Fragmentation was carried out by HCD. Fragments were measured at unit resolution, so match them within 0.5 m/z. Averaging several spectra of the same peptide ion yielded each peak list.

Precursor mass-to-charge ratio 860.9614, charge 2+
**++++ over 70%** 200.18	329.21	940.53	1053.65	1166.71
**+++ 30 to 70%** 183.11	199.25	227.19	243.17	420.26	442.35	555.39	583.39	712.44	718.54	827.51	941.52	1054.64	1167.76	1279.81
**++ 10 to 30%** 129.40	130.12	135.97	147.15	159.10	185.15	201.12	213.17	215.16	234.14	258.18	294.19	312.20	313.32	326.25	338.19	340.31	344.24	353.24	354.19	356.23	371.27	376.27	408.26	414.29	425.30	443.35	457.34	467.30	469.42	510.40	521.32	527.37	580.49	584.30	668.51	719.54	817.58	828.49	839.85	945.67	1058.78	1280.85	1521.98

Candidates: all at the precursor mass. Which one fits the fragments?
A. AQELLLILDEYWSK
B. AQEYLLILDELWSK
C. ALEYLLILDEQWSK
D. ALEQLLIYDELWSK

A = AQELLLILDEYWSK.

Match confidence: 99%
Assignments: y1-NH3 130.12, y1 147.15, Imm-W 159.10, b2-NH3 183.11, b2 200.18, y2 234.14, b3-NH3 312.20, b3 329.21, a4 414.29, y3 420.26, b4-NH3 425.30, b4 442.35, b4 M+1 443.35, a5 or y8(2+) 527.37, b5 555.39, y4 583.39, b6 668.51, y5 712.44, y6 827.51, y6 M+1 828.49, y7 940.53, y7 M+1 941.52, y8 1053.65, y8 M+1 1054.64, y9 1166.71, y9 M+1 1167.76, y10 1279.81, y10 M+1 1280.85, y12 1521.98